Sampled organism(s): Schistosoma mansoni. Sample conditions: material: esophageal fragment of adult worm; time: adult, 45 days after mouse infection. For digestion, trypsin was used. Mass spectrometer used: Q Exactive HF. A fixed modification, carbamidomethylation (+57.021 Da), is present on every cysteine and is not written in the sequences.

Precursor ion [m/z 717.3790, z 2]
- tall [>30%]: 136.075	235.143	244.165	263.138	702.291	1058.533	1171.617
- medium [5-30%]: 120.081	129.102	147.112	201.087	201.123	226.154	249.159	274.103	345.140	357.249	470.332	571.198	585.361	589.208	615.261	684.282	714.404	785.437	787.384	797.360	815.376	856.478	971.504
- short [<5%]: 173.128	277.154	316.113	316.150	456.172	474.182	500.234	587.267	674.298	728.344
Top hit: VYISDAAEDLLPK
Conf.: high
Modified residues: none
Theoretical neutral mass: 1432.7450 Da
Explained intensity: 80%
Backbone bonds with an ion: 11 of 12
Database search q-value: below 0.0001
Observed mass: 1432.743 Da
Order not shown by the fragments: V1-Y2
Annotated peaks:
235.143: a2
136.075: Imm-Y
263.138: b2
1058.533: y10
244.165: y2
1171.617: y11
971.504: y9
785.437: y7
856.478: y8
249.159: int(YI-CO)
226.154: y2-H2O
357.249: y3
147.112: y1
470.332: y4
585.361: y5
129.102: y1-H2O
714.404: y6
201.123: int(IS)
201.087: int(AE)
274.103: int(SDA)
345.140: int(SDAA)
277.154: int(YI)
173.128: int(IS-CO)
316.113: int(AED)
316.150: int(ISD)